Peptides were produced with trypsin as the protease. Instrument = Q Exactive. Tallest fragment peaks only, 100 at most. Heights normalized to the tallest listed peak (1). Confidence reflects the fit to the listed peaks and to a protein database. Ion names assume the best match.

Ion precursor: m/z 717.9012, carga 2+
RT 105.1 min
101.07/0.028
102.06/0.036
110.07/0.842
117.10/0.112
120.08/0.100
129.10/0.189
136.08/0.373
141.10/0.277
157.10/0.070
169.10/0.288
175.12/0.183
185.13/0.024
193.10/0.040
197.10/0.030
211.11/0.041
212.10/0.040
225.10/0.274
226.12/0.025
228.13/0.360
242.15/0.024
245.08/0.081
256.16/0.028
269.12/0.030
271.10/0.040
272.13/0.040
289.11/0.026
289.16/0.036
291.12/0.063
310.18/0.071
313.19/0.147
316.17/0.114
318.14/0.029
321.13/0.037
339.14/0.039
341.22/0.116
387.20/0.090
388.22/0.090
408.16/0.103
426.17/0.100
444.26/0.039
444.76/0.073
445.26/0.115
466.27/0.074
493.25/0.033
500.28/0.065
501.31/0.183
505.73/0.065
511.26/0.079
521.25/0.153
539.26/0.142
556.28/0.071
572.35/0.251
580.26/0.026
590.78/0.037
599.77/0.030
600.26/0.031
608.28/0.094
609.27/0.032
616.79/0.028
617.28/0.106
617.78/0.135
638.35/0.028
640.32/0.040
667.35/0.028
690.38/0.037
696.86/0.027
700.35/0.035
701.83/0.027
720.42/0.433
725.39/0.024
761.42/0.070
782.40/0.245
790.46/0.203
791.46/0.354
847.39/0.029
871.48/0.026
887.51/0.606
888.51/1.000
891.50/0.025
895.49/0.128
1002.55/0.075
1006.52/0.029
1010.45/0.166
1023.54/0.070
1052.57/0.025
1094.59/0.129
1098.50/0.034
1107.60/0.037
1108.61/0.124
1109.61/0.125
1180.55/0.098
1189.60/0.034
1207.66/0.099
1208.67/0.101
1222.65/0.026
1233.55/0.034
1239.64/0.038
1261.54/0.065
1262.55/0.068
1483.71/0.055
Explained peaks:
310.18 → y(2) +YK
466.27 → y(4) +GV
638.35 → y(6) +AT
725.39 → y(7) +S
782.40 → y(8) +G
895.49 → y(9) +L
1023.54 → y(10) +Q
1094.59 → y(11) +A
1207.66 → y(12) +L
228.13 → b(2) +VQ
341.22 → b(3) +L
129.10 → y(1)-H2O
1006.52 → y(10)-NH3
211.11 → b(2)-NH3
1107.60 → b(12)-H2O
1108.61 → b(12)-NH3
101.07 → imm(Q)
136.08 → imm(Y)
1109.61 → b(12)-NH3 isotope
1208.67 → y(12) isotope
Top candidate: VQLAQLGSATGVYK - 0.99
Molecular formula: C64H107N17O20
Monoisotopic mass: 1433.7878 Da
Precursor mass error: +0.0 ppm
Matched intensity: 21%
Backbone bonds with an ion: 9 of 13
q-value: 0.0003
Residues the ladder does not order: V1-Q2, A9-T10, G11-V12, Y13-K14
Probable second peptide in the scan: HSNSIKDEEGYPAFALVNR, charge 3, m/z 716.35; its peaks: y(1) 175.12, b(2) 225.10, y(2) 289.16, b(3) 339.14, b(4) 426.17, y(4) 501.31, b(5) 539.26, y(5) 572.35, b(6) 667.35, y(7) 790.46, y(8) 887.51